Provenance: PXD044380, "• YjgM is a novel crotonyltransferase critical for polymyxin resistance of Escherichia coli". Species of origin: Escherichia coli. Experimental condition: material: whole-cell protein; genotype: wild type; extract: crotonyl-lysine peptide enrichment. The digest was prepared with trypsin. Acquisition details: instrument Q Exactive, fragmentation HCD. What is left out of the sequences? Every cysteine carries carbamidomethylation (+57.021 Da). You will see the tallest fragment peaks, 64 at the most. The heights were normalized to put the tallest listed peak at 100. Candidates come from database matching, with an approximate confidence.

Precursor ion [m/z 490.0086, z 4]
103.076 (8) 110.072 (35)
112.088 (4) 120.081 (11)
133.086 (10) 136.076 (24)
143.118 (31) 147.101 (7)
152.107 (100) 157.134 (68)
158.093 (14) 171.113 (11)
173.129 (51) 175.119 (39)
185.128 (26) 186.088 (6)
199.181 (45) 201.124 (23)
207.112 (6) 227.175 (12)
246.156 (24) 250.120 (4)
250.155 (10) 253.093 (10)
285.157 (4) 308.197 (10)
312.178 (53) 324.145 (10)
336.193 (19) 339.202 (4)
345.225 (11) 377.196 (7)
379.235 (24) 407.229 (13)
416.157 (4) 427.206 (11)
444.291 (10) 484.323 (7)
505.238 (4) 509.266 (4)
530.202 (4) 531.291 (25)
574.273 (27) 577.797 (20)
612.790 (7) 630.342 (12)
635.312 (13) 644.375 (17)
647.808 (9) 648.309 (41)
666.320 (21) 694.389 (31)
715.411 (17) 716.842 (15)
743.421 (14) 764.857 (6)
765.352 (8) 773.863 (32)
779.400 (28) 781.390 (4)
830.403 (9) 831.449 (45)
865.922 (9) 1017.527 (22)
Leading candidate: ILALNYDHWHYSVVAR
Chance of being right: 0.99
Could also be: none in contention
Modifications: none; Molecular formula: C92H133N25O23; Matched intensity: 36%; Cleavages seen: 13 of 15; Organism: Escherichia coli; Observed mass: 1956.005 Da; Peptide ends: one end was not made by the enzyme
Assignments: 110.072 is immonium H | 112.088 is immonium R-NH3 | 136.076 is immonium Y | 158.093 is y1-NH3+ | 175.119 is y1+ | 199.181 is a2+ | 227.175 is b2+ | 246.156 is y2+ | 345.225 is y3+ | 416.157 is internal YDH | 444.291 is y4+ | 509.266 is y8++ | 530.202 is internal NYDH | 577.797 is y9++ | 635.312 is y10++ | 694.389 is y6+ | 716.842 is y11++ | 764.857 is y12-H2O++ | 765.352 is y12-NH3++ | 773.863 is y12++ | 830.403 is y13++ | 831.449 is y7+ | 865.922 is y14++ | 1017.527 is y8+